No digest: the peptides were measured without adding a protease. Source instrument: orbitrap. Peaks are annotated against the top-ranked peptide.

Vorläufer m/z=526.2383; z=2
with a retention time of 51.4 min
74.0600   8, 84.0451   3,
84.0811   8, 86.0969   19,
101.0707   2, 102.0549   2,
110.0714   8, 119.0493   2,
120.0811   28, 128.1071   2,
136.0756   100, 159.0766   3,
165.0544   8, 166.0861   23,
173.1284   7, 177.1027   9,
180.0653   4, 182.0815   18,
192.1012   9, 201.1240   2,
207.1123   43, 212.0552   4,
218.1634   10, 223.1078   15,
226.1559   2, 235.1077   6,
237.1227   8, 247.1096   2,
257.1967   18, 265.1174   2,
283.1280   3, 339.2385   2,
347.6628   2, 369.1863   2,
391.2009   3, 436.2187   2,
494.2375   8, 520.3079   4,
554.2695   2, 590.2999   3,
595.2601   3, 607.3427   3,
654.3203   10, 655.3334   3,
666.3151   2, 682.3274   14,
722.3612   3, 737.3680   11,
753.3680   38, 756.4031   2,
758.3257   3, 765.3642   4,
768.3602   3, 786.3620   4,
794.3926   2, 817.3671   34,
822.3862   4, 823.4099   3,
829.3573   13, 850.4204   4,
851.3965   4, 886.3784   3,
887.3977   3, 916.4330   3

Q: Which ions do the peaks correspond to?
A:
- imm Y, 136.0756
- a2, 207.1123
- y7-64, 753.3680
- y7, 817.3671
- imm F, 120.0811
- y1, 166.0861
- y2, 223.1078
- b6, 682.3274
- b7, 829.3573
- p-64^2, 494.2375
- b2, 235.1077
- b7-64, 765.3642
- b8-64, 822.3862
- y6-64, 590.2999
- b8, 886.3784
- y8-64, 916.4330
- b4, 554.2695

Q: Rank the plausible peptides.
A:
#1 AYYRGAM(ox)GF - confident

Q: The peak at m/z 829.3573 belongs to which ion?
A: mz=829.3573; ion=b7; description=the first 7 residues (AYYRGAM), charge 1+

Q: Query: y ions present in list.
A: y1, y2 and y7.

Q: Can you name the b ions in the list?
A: b2, b4, b6, b7 and b8.

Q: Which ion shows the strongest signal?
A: Ion: imm Y. m/z: 136.0756. Corresponds to the immonium ion of tyrosine.